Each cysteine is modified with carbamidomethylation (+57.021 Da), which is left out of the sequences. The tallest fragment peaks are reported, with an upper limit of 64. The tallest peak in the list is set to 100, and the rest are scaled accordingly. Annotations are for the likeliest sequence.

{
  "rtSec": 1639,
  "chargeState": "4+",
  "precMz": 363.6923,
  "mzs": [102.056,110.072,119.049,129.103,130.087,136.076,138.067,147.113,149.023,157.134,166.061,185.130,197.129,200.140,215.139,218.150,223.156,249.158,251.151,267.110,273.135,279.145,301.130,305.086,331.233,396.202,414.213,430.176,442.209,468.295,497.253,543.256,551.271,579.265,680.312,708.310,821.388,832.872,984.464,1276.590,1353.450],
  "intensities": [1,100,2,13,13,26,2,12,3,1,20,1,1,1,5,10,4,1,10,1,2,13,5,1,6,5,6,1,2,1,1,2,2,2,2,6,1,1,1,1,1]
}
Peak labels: y1+ +K (147.113); y2+ +A (218.150); y3+ +L (331.233); y4+ +H (468.295); b1+ +(fo)-H (166.061); b2+ +L (279.145); b3+ +Y (442.209); b4+ +H (579.265); b5+ +E (708.310); b6+ +L (821.388); b7+ +Y (984.464); y1-H2O+ (129.103); y1-NH3+ (130.087); y2-H2O+ (200.140); y8-NH3++ (497.253); a1+ (138.067); a2+ (251.151); a3+ (414.213); a4+ (551.271); a5+ (680.312); internal LA-CO (157.134); internal LA (185.130); internal HE (267.110); internal YH-CO (273.135); internal YH (301.130); internal YHE (430.176); internal LYHE (543.256); E immonium (102.056); H immonium (110.072); Y immonium (136.076)
Sequence: (fo)-HLYHELYHLAK (likely)
Measured neutral mass: 1450.740 Da

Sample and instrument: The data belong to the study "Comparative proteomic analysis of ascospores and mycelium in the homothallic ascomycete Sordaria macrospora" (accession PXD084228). The sample was taken from Sordaria macrospora. Sample details: genotype: wild type; medium: SWG medium. The proteins had been digested by trypsin. Which instrument and fragmentation? Q Exactive HF and HCD.